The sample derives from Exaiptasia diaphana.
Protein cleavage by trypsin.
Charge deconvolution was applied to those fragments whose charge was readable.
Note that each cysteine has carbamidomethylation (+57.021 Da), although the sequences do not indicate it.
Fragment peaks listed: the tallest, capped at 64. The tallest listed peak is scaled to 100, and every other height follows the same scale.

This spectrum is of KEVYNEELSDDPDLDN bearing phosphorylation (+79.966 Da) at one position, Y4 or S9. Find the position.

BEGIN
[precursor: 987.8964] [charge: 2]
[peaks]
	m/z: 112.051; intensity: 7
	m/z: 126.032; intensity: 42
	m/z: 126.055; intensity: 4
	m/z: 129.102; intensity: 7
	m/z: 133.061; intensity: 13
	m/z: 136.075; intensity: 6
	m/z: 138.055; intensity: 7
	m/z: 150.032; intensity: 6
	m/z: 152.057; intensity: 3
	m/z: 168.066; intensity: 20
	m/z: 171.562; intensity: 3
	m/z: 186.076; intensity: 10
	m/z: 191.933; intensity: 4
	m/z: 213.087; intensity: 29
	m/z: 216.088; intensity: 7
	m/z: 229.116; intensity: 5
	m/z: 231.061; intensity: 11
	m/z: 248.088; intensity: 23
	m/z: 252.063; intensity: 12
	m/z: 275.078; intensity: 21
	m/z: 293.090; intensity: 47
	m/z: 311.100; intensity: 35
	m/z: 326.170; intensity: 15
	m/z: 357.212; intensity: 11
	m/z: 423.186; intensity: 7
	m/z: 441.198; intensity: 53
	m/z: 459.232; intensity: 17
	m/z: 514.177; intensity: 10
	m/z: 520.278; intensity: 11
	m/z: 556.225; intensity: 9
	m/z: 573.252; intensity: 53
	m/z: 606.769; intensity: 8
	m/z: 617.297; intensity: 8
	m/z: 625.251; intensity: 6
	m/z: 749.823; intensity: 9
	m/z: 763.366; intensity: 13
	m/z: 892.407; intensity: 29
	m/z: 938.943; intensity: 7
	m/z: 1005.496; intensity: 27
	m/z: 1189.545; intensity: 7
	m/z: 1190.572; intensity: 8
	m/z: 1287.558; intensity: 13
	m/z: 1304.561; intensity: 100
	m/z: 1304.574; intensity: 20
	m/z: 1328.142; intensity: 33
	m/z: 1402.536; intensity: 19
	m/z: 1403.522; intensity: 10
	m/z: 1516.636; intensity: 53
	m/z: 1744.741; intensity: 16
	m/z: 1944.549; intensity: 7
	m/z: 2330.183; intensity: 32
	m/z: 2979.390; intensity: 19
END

The site is S9: KEVYNEELS(ph)DDPDLDN. b6 at 763.366, b7 at 892.407 and b8 at 1005.496 will fit S9 but will not fit Y4.

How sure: 99%
What each peak is: 133.061 is y1; 136.075 is imm(Y); 213.087 is DP internal; 231.061 is y2-NH3; 248.088 is y2; 326.170 is PDL internal; 357.212 is b3; 441.198 is DPDL internal; 520.278 is b4; 556.225 is y5-NH3; 573.252 is y5; 617.297 is b5-NH3; 763.366 is b6; 892.407 is b7; 1005.496 is b8; 1189.545 is b10-H3PO4; 1304.561 is b11-H3PO4; 1402.536 is b11; 1516.636 is b13-H3PO4